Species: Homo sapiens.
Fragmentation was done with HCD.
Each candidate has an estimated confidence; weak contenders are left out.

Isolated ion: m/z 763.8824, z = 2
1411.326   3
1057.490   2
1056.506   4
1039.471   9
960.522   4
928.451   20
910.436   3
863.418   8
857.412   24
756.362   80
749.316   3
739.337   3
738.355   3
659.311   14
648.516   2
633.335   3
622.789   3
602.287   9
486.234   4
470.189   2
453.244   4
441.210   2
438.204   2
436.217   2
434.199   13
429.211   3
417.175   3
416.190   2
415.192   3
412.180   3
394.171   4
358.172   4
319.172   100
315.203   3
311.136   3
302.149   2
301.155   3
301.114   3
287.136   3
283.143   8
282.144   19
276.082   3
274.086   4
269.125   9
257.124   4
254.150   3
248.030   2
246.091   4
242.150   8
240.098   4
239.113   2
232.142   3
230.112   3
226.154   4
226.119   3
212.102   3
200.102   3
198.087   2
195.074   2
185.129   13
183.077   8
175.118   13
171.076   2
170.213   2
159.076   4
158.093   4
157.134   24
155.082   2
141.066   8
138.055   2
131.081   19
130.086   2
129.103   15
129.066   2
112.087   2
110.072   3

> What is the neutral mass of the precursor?
Neutral mass: 1525.750 Da; formula: (m/z − 1.00728) × 2.

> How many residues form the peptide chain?
It has 16 residues.

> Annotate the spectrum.
m/z 112.087: Imm-R-NH3
m/z 131.081: int GT-CO
m/z 141.066: int GT-H2O
m/z 155.082: int PG
m/z 157.134: a2
m/z 158.093: y1-NH3
m/z 159.076: int GT
m/z 175.118: y1
m/z 185.129: b2
m/z 200.102: int QA
m/z 212.102: int TQ-H2O
m/z 226.119: int GPA
m/z 230.112: int TQ
m/z 232.142: y2
m/z 242.150: b3
m/z 257.124: int QQ
m/z 269.125: int GTQ-H2O
m/z 287.136: int GTQ
m/z 302.149: y3-NH3
m/z 319.172: y3
m/z 358.172: int TQQ
m/z 415.192: int GTQQ
m/z 416.190: y4-H2O
m/z 417.175: y4-NH3
m/z 429.211: y9 2+
m/z 434.199: y4
m/z 453.244: b5-H2O
m/z 602.287: y6
m/z 659.311: y7
m/z 738.355: y8-H2O
m/z 739.337: y8-NH3
m/z 756.362: y8
m/z 857.412: y9
m/z 910.436: y10-H2O
m/z 928.451: y10
m/z 1039.471: y11-NH3
m/z 1056.506: y11

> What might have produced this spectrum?
AIGTQQATPGPAN[+0.9840]SGR
Confidence: very high

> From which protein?
Cell adhesion molecule CEACAM1 (CEACAM1, P13688), residues 83 to 98.

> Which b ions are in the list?
b2 and b3.

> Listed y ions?
y1, y2, y3, y4, y6, y7, y8, y9, y10 and y11.